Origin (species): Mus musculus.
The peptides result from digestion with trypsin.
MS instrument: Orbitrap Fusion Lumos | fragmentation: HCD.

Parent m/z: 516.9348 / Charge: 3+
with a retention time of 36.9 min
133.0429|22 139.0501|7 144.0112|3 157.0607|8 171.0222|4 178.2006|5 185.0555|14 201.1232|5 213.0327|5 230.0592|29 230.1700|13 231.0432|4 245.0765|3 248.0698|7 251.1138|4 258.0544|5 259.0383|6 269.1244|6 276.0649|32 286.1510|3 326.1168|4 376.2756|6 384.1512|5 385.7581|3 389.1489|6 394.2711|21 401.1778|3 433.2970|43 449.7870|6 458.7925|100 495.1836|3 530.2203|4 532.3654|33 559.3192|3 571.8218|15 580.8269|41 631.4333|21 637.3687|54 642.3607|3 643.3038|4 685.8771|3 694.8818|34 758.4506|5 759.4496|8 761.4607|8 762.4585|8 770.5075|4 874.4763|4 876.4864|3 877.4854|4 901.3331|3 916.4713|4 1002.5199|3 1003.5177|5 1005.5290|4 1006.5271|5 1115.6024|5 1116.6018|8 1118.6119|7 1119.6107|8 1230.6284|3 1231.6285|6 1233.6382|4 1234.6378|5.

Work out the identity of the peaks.
a1 (133.0429), cleaved tag (230.1700), internal ED (245.0765), a2 (248.0698), b2-H2O (258.0544), b2 (276.0649), internal ER (286.1510), y1 (376.2756), y5-NH3^2 (385.7581), b3 (389.1489), y5^2 (394.2711), internal DER (401.1778), y2 (433.2970), y6-H2O^2 (449.7870), y6^2 (458.7925), internal EDER (530.2203), y3 (532.3654), y8-H2O^2 (571.8218), y8^2 (580.8269), y4 (631.4333), y9^2 (637.3687), y10-H2O^2 (685.8771), y10^2 (694.8818), y5-NH3 (770.5075), b7-NH3 (901.3331)

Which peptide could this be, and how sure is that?
C[+57.0215]DLEDERVVGK[+229.1629] [near certain]

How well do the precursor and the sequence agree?
The m/z calculates to 516.9345, so the error is +0.6 ppm.

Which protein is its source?
Ras-related protein Rap-1A (Rap1a, P62835), residues 118 to 128 (shared; other genes: 2).

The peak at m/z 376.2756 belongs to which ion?
That's y1 at m/z 376.2756, in other words the last residue (K), charge 1+.

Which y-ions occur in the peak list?
y1, y2, y3, y4, y5, y6, y8, y9 and y10.